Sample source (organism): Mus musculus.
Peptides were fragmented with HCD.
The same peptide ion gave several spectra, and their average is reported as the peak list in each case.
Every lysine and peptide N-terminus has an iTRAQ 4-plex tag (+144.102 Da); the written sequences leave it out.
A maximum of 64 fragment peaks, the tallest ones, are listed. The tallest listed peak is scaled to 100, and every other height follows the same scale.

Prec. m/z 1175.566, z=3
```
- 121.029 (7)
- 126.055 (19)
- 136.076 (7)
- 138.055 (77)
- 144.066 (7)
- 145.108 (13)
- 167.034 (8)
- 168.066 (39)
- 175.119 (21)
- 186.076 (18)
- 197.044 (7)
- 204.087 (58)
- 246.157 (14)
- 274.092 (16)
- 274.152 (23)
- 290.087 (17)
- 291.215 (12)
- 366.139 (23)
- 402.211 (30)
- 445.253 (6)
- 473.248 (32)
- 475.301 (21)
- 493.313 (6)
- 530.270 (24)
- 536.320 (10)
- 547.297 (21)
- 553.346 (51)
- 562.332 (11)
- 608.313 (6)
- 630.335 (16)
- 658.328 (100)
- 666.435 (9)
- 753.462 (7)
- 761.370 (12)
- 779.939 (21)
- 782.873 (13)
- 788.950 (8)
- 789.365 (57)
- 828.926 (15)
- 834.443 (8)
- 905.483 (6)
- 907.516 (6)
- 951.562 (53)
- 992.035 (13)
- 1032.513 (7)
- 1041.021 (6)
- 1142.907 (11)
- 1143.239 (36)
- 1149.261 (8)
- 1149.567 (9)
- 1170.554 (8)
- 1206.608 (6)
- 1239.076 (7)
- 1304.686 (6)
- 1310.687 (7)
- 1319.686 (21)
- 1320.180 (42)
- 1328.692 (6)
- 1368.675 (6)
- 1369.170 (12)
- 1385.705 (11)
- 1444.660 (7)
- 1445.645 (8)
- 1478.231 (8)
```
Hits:
1) EQAGQMPETAAGEPTPEPPRTSS[+79.9663]PTSLPPLAR | fairly high
2) EQAGQMPETAAGEPTPEPPRTS[+79.9663]SPTSLPPLAR | very low
Modified residues: phosphorylation on S23
Molecular formula: C144[13C]3H239N41[15N]O54PS
Theoretical neutral mass: 3523.6776 Da
Matched intensity: 58%
Bonds covered: 14 of 31
Residues the ladder does not order: P7-E13, P14-E17, P18-S23, P24-T25, P28-L30
Marked peaks, assuming the first: 145.108 (whole tag) | 175.119 (y(1)) | 246.157 (y(2)) | 274.152 (b(1)) | 402.211 (b(2)) | 445.253 (a(3)) | 473.248 (b(3)) | 530.270 (b(4)) | 536.320 (y(5)-17) | 553.346 (y(5)) | 630.335 (a(5)) | 658.328 (b(5)) | 666.435 (y(6)) | 753.462 (y(7)) | 761.370 (a(6)) | 779.939 (y(15)-98^2) | 789.365 (b(6)) | 828.926 (y(15)^2) | 951.562 (y(9)) | 992.035 (y(19)-98^2) | 1032.513 (y(19)-17^2) | 1041.021 (y(19)^2) | 1142.907 (precursor-98^3) | 1143.239 (precursor-98^3 M+1) | 1319.686 (y(26)-98^2) | 1320.180 (y(26)-98^2 M+1) | 1368.675 (y(26)^2) | 1369.170 (y(26)^2 M+1) | 1444.660 (b(13)) | 1445.645 (b(13) M+1)